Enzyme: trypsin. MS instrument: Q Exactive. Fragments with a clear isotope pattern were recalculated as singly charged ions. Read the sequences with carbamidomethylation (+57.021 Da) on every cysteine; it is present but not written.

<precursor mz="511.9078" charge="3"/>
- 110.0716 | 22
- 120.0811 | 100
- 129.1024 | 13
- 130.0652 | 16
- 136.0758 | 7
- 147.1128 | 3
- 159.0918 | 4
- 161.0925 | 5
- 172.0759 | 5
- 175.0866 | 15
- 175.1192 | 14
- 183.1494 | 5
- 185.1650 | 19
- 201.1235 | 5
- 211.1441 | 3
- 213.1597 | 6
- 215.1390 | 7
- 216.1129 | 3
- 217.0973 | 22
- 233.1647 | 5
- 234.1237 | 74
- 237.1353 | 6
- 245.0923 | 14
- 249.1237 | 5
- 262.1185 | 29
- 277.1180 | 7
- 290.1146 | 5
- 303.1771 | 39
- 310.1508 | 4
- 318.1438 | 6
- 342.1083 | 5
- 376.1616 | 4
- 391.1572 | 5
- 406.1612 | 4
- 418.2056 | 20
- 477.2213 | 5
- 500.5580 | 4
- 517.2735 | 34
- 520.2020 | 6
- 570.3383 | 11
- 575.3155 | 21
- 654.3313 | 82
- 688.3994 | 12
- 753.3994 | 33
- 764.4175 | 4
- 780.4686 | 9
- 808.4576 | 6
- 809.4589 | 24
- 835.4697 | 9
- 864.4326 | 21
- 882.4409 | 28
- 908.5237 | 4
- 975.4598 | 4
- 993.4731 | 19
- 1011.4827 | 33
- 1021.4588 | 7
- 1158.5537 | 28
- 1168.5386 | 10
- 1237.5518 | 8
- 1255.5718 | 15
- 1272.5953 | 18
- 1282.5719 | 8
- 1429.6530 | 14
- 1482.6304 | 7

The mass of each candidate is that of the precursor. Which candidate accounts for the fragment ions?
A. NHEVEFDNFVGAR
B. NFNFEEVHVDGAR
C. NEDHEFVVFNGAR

Choice B (NFNFEEVHVDGAR). Series b and y, matched ions: 2 for A, 12 for B and 2 for C.

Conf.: secure, 99%
Fragment matches: y1 at 175.1192 | y3 at 303.1771 | y4 at 418.2056 | y5 at 517.2735 | y6 at 654.3313 | y7 at 753.3994 | y8 at 882.4409 | y9 at 1011.4827 | y10 at 1158.5537 | y11 at 1272.5953 | b2 at 262.1185 | b3 at 376.1616 | y8-H2O at 864.4326 | y9-H2O at 993.4731 | y11-NH3 at 1255.5718 | b2-NH3 at 245.0923 | a2 at 234.1237 | VH internal at 237.1353 | FE-CO internal at 249.1237 | FE internal at 277.1180 | FEE internal at 406.1612 | NFEE internal at 520.2020 | imm H at 110.0716 | imm F at 120.0811